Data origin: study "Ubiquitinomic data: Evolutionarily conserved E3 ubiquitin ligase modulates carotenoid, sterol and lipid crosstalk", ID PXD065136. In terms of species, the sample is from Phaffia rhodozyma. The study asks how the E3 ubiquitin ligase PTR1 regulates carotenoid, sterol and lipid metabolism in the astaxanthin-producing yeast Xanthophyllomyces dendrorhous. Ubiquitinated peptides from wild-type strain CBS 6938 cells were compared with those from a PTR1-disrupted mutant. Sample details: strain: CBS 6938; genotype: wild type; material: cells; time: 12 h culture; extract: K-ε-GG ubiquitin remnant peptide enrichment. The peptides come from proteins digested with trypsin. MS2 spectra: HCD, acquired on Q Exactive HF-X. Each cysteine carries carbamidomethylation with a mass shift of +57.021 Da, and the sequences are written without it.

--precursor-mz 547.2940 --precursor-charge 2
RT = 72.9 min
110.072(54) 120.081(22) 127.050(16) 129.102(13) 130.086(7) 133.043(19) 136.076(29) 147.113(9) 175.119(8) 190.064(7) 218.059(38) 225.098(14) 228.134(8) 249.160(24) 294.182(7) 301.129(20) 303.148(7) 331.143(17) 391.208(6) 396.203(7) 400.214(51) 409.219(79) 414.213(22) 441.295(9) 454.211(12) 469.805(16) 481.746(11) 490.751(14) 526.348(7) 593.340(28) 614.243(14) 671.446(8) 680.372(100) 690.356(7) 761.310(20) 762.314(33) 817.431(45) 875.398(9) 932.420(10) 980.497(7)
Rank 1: IYHSTFIGR 0.99
Modifications: none | Chemical formula: C51H76N14O13 | Intensity explained: 64% | Bond coverage: 5 of 8 | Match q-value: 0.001 | Organism: Phaffia rhodozyma | Precursor neutral mass: 1092.573 Da | Order not fixed by the main ion series: T5-G8
Identified fragments: {"175.119": "y1", "593.340": "y5", "680.372": "y6", "817.431": "y7", "409.219": "y7^2", "980.497": "y8", "490.751": "y8^2", "414.213": "b3", "400.214": "y7-H2O^2", "481.746": "y8-H2O^2", "396.203": "b3-H2O", "249.160": "a2", "225.098": "int(HS)", "301.129": "int(YH)", "110.072": "immonium H", "120.081": "immonium F", "136.076": "immonium Y"}